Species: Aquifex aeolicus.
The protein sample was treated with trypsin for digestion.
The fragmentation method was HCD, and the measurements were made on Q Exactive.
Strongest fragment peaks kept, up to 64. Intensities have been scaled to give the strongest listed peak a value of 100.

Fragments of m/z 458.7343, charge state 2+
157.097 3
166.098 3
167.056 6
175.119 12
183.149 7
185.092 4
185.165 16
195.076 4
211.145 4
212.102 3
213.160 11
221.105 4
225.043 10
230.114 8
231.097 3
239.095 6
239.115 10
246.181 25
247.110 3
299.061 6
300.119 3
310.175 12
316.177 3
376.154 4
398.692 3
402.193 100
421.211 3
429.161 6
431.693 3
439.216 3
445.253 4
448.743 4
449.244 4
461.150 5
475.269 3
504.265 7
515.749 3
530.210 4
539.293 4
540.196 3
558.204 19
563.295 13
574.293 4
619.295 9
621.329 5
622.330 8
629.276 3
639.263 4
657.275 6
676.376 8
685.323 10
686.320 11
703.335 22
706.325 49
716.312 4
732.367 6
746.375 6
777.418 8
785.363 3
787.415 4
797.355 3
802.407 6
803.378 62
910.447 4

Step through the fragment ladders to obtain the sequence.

The precursor at m/z 458.7343, charge 2+, has a neutral mass of 915.454 Da.

Reading from the C-terminal end, the y series starts at water plus a proton (19.018):
y2 246.181: +227.163 = a gap that could be K + V
y4 504.265: +258.084 = a gap consistent with E + E
y5 619.295: +115.030 = D
y6 706.325: +87.030 = S
y7 803.378: +97.053 = P
Last y ion to whole peptide (MH+): 113.08 = L/I

That gives LPSD{258.084}{227.163}; these steps do not settle the rest. Any L could be I.

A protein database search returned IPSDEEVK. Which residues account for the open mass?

Gap 258.084 -> EE (258.085)
Gap 227.163 -> VK (227.163)
The peptide's calculated mass is 915.455 Da.

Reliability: firm
Matched peaks:
246.181  y2
504.265  y4
619.295  y5
706.325  y6
803.378  y7
402.193  y7²⁺
211.145  b2
785.363  y7-H2O
183.149  a2
157.097  internal PS-CO
185.092  internal PS
300.119  internal PSD
429.161  internal PSDE
461.150  internal SDEE
558.204  internal PSDEE
657.275  internal PSDEEV